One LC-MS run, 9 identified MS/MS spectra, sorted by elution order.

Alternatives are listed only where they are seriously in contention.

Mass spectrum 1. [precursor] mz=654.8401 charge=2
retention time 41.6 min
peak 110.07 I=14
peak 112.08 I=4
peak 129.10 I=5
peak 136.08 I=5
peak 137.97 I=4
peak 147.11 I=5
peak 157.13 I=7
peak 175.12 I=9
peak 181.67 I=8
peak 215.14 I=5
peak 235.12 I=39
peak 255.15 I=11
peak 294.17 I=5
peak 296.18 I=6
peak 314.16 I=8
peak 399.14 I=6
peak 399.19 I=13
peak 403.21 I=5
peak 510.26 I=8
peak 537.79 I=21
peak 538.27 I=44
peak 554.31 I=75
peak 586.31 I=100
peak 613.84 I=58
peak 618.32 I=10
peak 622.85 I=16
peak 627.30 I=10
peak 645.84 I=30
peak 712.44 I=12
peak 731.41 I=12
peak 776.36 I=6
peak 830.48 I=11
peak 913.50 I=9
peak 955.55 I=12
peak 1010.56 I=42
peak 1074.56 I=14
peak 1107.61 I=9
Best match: HPPM[+15.9949]VLTSSAPR - 99%
Monoisotopic mass: 1307.6656 Da; Share of listed intensity explained: 65%; Protein: cAMP/cGMP dual specificity phosphodiesterase Rv0805 (Rv0805, P9WP65); Position in protein: 303-314; Order taken from the database: P3-M4, T7-P11
Peak identities: y11^2+ 586.31; y11-CH4SO^2+ 554.31; y10-CH4SO 1010.56; b2 235.12; p-H2O^2+ 645.84; y10^2+ 537.79; p-CH4SO^2+ 622.85; y10 1074.56; immonium H 110.07; y7 731.41; y2-NH3 255.15; y8 830.48; y6 618.32; y11-CH4SO 1107.61; y1 175.12; b3-H2O 314.16; internal LT 215.14

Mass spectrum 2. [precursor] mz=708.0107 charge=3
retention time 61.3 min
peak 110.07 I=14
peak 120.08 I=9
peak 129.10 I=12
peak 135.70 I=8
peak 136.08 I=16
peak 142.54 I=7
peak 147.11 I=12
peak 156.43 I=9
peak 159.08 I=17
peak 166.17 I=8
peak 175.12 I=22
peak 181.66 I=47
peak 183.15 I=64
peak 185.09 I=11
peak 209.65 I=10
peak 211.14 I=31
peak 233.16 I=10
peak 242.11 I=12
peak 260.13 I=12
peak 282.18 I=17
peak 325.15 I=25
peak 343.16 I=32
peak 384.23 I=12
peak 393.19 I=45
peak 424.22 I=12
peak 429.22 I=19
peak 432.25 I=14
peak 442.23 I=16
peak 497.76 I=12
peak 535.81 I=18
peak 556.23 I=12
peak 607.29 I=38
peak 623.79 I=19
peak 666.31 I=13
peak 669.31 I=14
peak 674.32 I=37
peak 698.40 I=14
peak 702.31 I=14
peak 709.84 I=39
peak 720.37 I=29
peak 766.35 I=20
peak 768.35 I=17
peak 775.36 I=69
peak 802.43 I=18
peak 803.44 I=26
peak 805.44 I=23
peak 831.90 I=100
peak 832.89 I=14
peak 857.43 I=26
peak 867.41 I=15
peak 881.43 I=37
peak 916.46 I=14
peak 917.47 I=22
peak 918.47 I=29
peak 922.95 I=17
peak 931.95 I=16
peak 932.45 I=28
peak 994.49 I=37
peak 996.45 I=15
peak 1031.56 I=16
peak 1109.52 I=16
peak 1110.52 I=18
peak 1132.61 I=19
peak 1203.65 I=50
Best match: TGTTVLMATHDHHIVDSMR - 99%
Monoisotopic mass: 2121.0095 Da; Share of listed intensity explained: 51%; Protein: Cell division ATP-binding protein FtsE (ftsE, O05779); Position in protein: 188-206; Order taken from the database: T1-G2, V15-D16, S17-M18
Peak identities: y14^2+ 831.90; y13^2+ 775.36; y3 393.19; y12^2+ 709.84; y5 607.29; y8 994.49; y15^2+ 881.43; y11^2+ 674.32; b4-H2O 343.16; y6 720.37; y16^2+ M+1 932.45; y7 857.43; y1 175.12; y13-H2O^2+ 766.35; y10^2+ 623.79; y7^2+ 429.22; b11-H2O 1110.52; b2 159.08; y16-H2O^2+ 922.95; y9 1109.52; b5-H2O 442.23; y16^2+ 931.95; immonium H 110.07; b3 260.13; b3-H2O 242.11

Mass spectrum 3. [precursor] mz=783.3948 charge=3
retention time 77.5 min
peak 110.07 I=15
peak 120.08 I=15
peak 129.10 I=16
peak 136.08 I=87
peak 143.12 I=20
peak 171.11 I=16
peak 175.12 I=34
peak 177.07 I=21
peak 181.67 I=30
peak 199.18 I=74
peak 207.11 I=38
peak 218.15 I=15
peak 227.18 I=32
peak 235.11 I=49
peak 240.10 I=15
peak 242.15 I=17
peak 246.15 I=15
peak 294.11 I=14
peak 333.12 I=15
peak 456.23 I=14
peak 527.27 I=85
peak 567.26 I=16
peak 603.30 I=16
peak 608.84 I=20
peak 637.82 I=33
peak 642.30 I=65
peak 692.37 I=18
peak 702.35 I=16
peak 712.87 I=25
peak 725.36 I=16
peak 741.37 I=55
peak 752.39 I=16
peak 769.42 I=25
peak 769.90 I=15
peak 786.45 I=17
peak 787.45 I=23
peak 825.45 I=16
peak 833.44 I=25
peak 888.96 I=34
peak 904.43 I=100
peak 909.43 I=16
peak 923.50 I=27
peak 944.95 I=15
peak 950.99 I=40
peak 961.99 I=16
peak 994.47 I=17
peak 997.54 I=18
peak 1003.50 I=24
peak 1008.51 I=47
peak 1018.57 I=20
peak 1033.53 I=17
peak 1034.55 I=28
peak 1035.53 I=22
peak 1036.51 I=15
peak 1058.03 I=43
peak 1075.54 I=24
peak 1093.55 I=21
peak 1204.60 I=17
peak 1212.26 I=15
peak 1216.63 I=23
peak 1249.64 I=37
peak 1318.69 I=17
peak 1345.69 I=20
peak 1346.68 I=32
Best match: YAVDTLTRDPAAAVYVDAGHSR - 90%
Monoisotopic mass: 2347.1557 Da; Share of listed intensity explained: 37%; Protein: Glucanase (celA1, Q79G13); Position in protein: 228-249; Order taken from the database: Y1-A2, V3-D9, P10-A12, G19-S21
Peak identities: y8 904.43; immonium Y 136.08; y5 527.27; y6 642.30; y7 741.37; b2 235.11; a2 207.11; y1 175.12; b12^2+ 637.82; y9 1003.50; b9 1035.53; b13 1345.69; internal AAV 242.15; immonium H 110.07; y4 456.23

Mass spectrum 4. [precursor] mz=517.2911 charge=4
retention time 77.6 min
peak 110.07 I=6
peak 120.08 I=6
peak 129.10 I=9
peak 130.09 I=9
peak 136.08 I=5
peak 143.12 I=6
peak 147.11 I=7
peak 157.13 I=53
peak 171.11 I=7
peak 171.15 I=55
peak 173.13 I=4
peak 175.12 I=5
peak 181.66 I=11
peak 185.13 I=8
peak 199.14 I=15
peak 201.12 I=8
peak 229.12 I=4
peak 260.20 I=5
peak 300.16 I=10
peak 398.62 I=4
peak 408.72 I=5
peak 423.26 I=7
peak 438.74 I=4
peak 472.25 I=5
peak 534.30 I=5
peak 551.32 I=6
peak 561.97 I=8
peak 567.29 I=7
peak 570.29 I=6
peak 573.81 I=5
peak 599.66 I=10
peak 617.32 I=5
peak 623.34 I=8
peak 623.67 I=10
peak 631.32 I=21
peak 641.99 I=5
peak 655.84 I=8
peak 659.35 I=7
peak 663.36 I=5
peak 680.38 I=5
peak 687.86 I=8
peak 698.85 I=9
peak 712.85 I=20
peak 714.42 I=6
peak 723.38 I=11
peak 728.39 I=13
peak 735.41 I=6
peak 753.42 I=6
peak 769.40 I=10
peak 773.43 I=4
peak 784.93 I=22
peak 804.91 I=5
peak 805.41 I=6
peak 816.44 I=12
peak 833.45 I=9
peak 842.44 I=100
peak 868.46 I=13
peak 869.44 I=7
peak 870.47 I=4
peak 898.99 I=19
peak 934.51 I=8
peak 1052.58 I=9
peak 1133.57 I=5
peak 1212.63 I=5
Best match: VVAIDISRPALDHQQYLK - 99%
Monoisotopic mass: 2065.1320 Da; Share of listed intensity explained: 66%; Protein: Uncharacterized protein Rv2067c (Rv2067c, P9WLL9); Position in protein: 81-98; Order taken from the database: S7-R8, P9-D12, H13-Q14
Peak identities: y14^2+ 842.44; a2 171.15; internal AI-CO 157.13; y13^2+ 784.93; y15^2+ 898.99; b2 199.14; y12^2+ 728.39; y6 816.44; y15^3+ 599.66; internal AID 300.16; y16^3+ M+1 623.67; y14-H2O^2+ 833.45; y1-H2O 129.10; y1-NH3 130.09; y14^3+ 561.97; internal AI 185.13; internal IS 201.12; y16^2+ 934.51; y16^3+ 623.34; y3 423.26; internal VA 171.11; y1 147.11; immonium H 110.07; y4 551.32; internal VA-CO 143.12; y6^2+ 408.72; internal DISR 472.25; y4-NH3 534.30; immonium Y 136.08; y10 1212.63; y2 260.20; internal IS-CO 173.13; internal ID 229.12

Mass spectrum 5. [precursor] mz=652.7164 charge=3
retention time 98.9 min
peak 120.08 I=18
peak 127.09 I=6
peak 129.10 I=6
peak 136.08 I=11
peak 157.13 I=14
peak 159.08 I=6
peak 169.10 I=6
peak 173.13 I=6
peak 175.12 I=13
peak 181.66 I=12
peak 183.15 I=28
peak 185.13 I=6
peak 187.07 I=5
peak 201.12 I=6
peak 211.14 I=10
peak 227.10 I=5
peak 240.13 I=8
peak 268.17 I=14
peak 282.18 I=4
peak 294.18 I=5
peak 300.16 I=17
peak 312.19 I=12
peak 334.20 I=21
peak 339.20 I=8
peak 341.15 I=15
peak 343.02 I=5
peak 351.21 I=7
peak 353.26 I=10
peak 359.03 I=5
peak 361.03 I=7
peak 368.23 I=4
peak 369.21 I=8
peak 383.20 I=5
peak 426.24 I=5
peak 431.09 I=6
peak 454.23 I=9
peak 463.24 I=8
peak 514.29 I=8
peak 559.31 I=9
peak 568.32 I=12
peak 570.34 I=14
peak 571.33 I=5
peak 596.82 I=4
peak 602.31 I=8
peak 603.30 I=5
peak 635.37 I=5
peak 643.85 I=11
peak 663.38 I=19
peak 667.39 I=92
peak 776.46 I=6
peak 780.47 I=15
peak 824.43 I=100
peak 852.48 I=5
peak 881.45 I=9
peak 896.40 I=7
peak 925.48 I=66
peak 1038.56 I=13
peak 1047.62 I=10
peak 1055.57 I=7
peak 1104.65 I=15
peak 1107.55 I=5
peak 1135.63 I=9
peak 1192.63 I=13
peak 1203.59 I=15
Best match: AIDLTPAAVGPAVIPPANLR - 90%
Monoisotopic mass: 1955.1204 Da; Share of listed intensity explained: 32%; Protein: Propanal dehydrogenase (CoA-propanoylating) (hsaG, P9WQH3); Position in protein: 95-114; Order taken from the database: A1-I2, L4-T5, P6-V9, G10-V13, P16-L19
Peak identities: y6 667.39; y6^2+ 334.20; b3 300.16; y11 1104.65; y7 780.47; internal PAV 268.17; a2 157.13; y5 570.34; y1 175.12; internal LTP 312.19; internal PAAV 339.20; b5 514.29; internal PAA 240.13; b2 185.13; internal LTP-H2O 294.18; b9 852.48

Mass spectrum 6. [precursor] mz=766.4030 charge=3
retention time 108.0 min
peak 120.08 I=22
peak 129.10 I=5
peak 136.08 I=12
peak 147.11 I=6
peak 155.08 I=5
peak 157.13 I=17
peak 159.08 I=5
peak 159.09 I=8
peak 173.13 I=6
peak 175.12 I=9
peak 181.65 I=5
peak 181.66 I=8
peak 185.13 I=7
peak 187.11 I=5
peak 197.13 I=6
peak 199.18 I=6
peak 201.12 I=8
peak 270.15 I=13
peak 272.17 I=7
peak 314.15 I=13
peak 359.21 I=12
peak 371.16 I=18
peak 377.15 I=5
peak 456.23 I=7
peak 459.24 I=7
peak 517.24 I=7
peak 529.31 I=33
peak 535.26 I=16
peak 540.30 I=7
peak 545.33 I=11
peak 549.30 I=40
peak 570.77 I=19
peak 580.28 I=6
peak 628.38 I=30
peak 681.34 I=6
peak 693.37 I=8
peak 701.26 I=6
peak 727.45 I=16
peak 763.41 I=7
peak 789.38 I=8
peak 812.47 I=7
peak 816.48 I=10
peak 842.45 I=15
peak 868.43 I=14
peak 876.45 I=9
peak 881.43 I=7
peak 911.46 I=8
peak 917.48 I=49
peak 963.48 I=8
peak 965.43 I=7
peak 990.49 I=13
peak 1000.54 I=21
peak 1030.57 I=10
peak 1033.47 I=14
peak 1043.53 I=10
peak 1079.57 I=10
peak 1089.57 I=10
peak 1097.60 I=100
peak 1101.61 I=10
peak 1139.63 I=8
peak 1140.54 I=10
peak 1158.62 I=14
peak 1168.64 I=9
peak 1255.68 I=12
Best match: MSIAGPWVSISAPGTDVVGLSPR - 90%
Monoisotopic mass: 2296.1886 Da; Share of listed intensity explained: 49%; Protein: Mycosin-5 (mycP5, O53945); Position in protein: 422-444; Order taken from the database: M1-I10, G14-D16, G19-L20
Peak identities: y11 1097.60; y11^2+ 549.30; y5 529.31; y6 628.38; y10 1000.54; internal PGTD 371.16; internal IA-CO 157.13; y7 727.45; b3-H2O 314.15; y3 359.21; y13 1255.68; y11-H2O 1079.57; y1 175.12; y12 1168.64; internal SI 201.12; b9-H2O 911.46; immonium W 159.09; internal IA 185.13; y11-H2O^2+ 540.30; y2 272.17; internal SI-CO 173.13; internal GP 155.08; internal SA 159.08; internal VS 187.11

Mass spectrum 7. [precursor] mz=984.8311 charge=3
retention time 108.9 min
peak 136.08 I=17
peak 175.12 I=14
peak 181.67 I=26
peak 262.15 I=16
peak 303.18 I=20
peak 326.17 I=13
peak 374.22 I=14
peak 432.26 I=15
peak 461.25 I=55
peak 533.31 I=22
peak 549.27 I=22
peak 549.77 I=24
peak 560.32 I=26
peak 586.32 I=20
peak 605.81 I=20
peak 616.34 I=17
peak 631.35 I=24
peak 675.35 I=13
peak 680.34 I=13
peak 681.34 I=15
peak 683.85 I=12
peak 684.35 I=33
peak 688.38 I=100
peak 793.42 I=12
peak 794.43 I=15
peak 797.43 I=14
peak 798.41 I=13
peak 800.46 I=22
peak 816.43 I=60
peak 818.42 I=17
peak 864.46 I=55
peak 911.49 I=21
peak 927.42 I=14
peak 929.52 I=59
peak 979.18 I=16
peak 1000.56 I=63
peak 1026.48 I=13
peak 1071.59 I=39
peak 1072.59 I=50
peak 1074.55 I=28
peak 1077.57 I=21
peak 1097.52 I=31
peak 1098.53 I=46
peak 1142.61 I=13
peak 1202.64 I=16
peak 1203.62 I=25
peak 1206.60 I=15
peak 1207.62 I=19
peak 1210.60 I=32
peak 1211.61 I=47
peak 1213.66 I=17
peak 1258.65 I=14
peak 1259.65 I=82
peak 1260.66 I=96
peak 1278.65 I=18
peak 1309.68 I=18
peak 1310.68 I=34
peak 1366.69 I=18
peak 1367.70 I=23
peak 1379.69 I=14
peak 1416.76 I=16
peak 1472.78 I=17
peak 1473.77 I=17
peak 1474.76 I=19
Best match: TDQKLPDIYIAMGQTAENVAIM[+15.9949]TGISR - 99%
Monoisotopic mass: 2951.4732 Da; Share of listed intensity explained: 32%; Protein: Probable beta-ketoacyl CoA thiolase FadA3 (fadA3, O53422); Position in protein: 161-187; Order taken from the database: T1-L5, P6-I8, I10-A16, N18-V19, G24-I25
Peak identities: y12-H2O M+1 1260.66; y12-H2O 1259.65; y8 864.46; b22^2+ 1210.60; b9 1074.55; y5 533.31; y10 1077.57; b8 911.49; b5 586.32; immonium Y 136.08; y12-CH4SO 1213.66; y6-CH4SO 616.34; y2 262.15; y11 1206.60; y4 432.26; y13-NH3^2+ 681.34; y1 175.12; y11-CH4SO 1142.61; internal LPD 326.17; y6 680.34; y7 793.42
Likely co-fragmented peptide: TADVRPGDDVAIVGLGGVGMAALQGAVSAGAR [z=3] - y3 303.18; y4 374.22; y5 461.25; y6 560.32; y7 631.35; y8 688.38; y9 816.43; b9 927.42; y10 929.52; y11 1000.56; b10 1026.48; y12 1071.59; b11 1097.52; y13 1202.64; b13 1309.68; b14 1366.69

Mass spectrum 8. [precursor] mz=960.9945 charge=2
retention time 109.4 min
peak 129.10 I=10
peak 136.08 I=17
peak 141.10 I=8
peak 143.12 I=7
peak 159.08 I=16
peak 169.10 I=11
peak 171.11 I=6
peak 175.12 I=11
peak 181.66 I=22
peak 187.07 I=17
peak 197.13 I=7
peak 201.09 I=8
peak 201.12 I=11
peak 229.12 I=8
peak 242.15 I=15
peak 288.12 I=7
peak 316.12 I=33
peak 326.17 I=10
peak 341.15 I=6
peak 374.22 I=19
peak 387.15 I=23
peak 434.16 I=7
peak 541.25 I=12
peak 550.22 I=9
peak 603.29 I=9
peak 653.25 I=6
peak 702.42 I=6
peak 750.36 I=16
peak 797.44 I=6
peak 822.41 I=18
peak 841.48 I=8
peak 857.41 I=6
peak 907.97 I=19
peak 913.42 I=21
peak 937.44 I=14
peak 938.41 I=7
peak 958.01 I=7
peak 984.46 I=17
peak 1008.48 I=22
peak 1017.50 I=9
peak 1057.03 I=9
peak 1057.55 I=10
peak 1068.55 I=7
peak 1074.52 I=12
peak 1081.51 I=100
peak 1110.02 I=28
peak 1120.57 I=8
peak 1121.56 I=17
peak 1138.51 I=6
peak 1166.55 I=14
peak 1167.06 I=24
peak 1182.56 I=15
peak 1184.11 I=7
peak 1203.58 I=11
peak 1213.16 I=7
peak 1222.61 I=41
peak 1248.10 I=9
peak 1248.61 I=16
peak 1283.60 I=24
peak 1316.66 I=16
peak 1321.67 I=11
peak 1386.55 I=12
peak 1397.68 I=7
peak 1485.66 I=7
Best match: GIADSLGLEKDPAIHDNR - 90%
Monoisotopic mass: 1919.9701 Da; Share of listed intensity explained: 9%; Protein: Lysine--tRNA ligase 1 (lysS1, P9WFU9); Position in protein: 347-364; Order taken from the database: G1-I2, D4-K10, P12-I14, H15-N17
Peak identities: y7 822.41; b3 242.15; y8 937.44; y4 541.25; y1 175.12; a2 143.12; b2 171.11
Likely co-fragmented peptide: DLFGPAVTLADGGFDISAR [z=2] - b2 229.12; y10 1008.48; y11 1121.56; y12 1222.61; y13 1321.67

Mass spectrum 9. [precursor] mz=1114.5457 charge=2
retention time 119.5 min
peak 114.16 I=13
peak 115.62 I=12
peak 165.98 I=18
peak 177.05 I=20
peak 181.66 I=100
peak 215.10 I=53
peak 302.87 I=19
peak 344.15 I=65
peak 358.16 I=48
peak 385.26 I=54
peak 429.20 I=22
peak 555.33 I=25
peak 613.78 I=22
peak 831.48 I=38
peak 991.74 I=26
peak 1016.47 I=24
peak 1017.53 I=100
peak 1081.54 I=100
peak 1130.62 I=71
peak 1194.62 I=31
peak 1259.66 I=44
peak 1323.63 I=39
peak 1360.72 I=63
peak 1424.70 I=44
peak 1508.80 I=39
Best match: VDEIAEFTELGEYLSM[+15.9949]PLR - 90%
Monoisotopic mass: 2227.0719 Da; Share of listed intensity explained: 70%; Protein: Probable O-antigen/lipopolysaccharide transport ATP-binding protein ABC transporter RfbE (rfbE, P72047); Position in protein: 138-156; Order taken from the database: V1-D2, I4-F7, T8-E9, G11-M16, P17-R19
Peak identities: y9 1081.54; y9-CH4SO 1017.53; y10-CH4SO 1130.62; b3 344.15; y12-CH4SO 1360.72; y3 385.26; b2 215.10; internal DEI 358.16; y12 1424.70; y11-CH4SO 1259.66; y7-CH4SO 831.48; y10 1194.62; b9-H2O 1016.47; internal DEIA 429.20

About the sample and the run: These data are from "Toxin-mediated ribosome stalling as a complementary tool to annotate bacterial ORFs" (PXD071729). Source species: Mycobacterium tuberculosis H37Rv. Protein cleavage by trypsin. The data come from Orbitrap Eclipse.